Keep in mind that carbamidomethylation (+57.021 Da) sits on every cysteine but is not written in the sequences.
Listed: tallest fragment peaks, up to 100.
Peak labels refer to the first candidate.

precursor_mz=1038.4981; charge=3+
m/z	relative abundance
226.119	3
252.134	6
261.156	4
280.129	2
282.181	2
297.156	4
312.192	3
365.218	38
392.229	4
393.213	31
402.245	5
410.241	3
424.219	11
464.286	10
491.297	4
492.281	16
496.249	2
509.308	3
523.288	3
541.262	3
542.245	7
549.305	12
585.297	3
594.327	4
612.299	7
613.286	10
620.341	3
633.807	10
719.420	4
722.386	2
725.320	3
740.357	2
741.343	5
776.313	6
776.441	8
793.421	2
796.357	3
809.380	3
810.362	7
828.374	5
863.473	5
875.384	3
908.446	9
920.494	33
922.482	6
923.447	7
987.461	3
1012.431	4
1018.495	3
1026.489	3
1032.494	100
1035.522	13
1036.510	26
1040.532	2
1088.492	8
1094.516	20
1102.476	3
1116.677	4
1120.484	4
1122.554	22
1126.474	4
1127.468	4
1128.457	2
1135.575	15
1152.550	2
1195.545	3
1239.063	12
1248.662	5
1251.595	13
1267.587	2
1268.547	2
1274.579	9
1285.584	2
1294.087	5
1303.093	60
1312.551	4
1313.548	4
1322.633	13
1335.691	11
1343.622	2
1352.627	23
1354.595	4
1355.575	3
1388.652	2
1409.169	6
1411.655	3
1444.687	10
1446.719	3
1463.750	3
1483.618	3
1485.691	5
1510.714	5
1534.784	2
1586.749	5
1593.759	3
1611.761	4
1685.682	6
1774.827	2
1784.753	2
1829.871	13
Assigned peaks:
b2+ 226.119
b3-NH3+ 280.129
internal PAL 282.181
b3+ 297.156
b4-H2O+ 392.229
b4-NH3+ 393.213
y4+ 402.245
b4+ 410.241
b5-H2O+ 491.297
b5-NH3+ 492.281
b5+ 509.308
b12++ 585.297
b7-NH3+ 620.341
b13-H2O++ 633.807
y7+ 719.420
y8+ 776.441
b9-H2O+ 793.421
y9+ 863.473
b10-H2O+ 908.446
y10+ 920.494
b20-H2O++ 987.461
y11-NH3+ 1018.495
precursor-H2O+++ 1032.494
y11+ 1035.522
b22-H2O++ 1088.492
y22++ 1094.516
y12+ 1122.554
y24++ 1195.545
y25++ 1239.063
y13+ 1251.595
b13-NH3+ 1267.587
y26++ 1274.579
y27-H2O++ 1294.087
y27++ 1303.093
y14+ 1322.633
y28-H2O++ 1343.622
y28++ 1352.627
y29++ 1409.169
b15-NH3+ 1411.655
y30++ 1444.687
y15+ 1485.691
b16-NH3+ 1510.714
y16+ 1586.749
b17-NH3+ 1611.761
b18-NH3+ 1774.827
y19+ 1829.871
Best candidate: QPALVGASSDSRN[+0.9840]GSVTYAESN[+0.9840]GSGGLFGGLR
Posterior probability: 98%
Could also be: none found
Mods: deamidation on N13 and deamidation on N22
Formula: C130H205N39O50
Share of listed intensity explained: 63%
Protein match: Phycobiliprotein ApcE (apcE, Q55544)
Protein positions: 92-123
Taxon: Synechocystis sp.

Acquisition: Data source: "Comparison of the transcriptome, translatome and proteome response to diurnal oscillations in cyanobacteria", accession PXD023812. Source species: Synechocystis sp. PCC 6803 substr. GT-I. Sample conditions: strain: PCC 6803 substrain GT-I; material: cells; medium: BG-11; setting: turbidostat photobioreactor, artificial day-night light regime, 7% CO2. For digestion, trypsin was used. Spectra were recorded on Q Exactive HF using HCD fragmentation.